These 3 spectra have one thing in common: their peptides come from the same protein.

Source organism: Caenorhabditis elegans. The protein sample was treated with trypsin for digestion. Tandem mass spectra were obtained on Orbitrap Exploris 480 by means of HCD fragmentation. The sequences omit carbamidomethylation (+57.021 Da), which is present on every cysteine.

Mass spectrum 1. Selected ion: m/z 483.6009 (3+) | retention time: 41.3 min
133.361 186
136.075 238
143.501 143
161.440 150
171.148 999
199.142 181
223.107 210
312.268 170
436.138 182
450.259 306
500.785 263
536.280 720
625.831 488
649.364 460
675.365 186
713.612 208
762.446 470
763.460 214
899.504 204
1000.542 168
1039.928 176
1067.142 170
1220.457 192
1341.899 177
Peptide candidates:
1. VVSYTHLLPTRY (confident, 99%)
Fragment annotation: 136.075 Imm-Y, 171.148 a2, 199.142 b2, 450.259 y7(2+), 500.785 y8(2+), 536.280 y4, 625.831 y10(2+), 649.364 y5, 675.365 y11(2+), 762.446 y6, 899.504 y7, 1000.542 y8

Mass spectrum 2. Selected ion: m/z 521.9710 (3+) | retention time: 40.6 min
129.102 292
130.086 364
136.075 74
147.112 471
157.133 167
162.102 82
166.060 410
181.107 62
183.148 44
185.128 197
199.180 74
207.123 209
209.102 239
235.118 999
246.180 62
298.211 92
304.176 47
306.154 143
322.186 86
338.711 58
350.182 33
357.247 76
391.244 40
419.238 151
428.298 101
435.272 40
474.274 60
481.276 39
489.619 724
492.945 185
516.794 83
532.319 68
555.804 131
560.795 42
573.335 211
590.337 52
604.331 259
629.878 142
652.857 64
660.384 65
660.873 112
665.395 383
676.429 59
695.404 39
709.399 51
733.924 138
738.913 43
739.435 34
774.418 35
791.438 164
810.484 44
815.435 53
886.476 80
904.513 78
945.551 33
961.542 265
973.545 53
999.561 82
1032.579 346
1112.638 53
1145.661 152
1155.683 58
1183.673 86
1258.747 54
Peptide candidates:
1. PHAIIAGIDRYPLK (confident, 99%)
Fragment annotation: 129.102 y1-H2O, 130.086 y1-NH3, 136.075 Imm-Y, 147.112 y1, 157.133 internal-AI-CO, 181.107 internal-HA-CO, 185.128 internal-AI, 207.123 a2, 209.102 internal-HA, 235.118 b2, 298.211 internal-AII, 306.154 b3, 322.186 internal-HAI, 338.711 y5(2+), 357.247 y3, 391.244 a4, 419.238 b4, 435.272 internal-HAII, 481.276 y8(2+), 489.619 y13(3+), 516.794 y9(2+), 532.319 b5, 573.335 y10(2+), 604.331 b11(2+), 629.878 y11(2+), 652.857 b12(2+), 660.384 b7, 665.395 y12(2+), 709.399 b13(2+), 733.924 y13(2+), 774.418 y6-NH3, 791.438 y6, 904.513 y7, 961.542 y8, 1032.579 y9, 1145.661 y10, 1258.747 y11

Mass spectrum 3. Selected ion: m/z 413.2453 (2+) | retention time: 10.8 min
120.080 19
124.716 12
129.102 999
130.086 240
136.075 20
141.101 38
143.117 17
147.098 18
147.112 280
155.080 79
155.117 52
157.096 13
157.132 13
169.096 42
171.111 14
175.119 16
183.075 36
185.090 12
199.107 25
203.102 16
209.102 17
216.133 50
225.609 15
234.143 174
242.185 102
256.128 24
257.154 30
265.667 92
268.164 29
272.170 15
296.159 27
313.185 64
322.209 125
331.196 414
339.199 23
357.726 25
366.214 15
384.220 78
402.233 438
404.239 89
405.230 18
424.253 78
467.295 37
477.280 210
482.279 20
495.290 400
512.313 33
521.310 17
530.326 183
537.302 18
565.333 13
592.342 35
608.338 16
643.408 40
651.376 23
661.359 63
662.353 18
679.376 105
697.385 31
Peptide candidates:
1. (-18.01)-EALKAPSK (fairly confident, 90%)
Fragment annotation: 129.102 y1-H2O, 130.086 y1-NH3, 141.101 internal-AP-CO, 147.112 y1, 155.080 a2, 157.096 internal-PS-CO, 169.096 internal-AP, 183.075 b2, 185.090 internal-PS, 216.133 y2-H2O, 234.143 y2, 242.185 internal-LK, 256.128 internal-APS, 257.154 y5-NH3(2+), 265.667 y5(2+), 268.164 a3, 296.159 b3, 313.185 y3-H2O, 322.209 y6(2+), 331.196 y3, 357.726 y7(2+), 384.220 y4-H2O, 402.233 y4, 404.239 parent-H2O(2+), 424.253 b4, 467.295 a5, 477.280 b5-H2O, 495.290 b5, 512.313 y5-H2O, 530.326 y5, 592.342 b6, 643.408 y6, 651.376 a7, 661.359 b7-H2O, 662.353 b7-NH3, 679.376 b7

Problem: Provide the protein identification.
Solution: Large ribosomal subunit protein eL27 (rpl-27, P91914).

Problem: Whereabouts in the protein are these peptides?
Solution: PHAIIAGIDRYPLK (39-52), VVSYTHLLPTRY (74-85), EALKAPSK (99-106).

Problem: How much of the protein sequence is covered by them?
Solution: Coverage = 34/136 residues = 25%.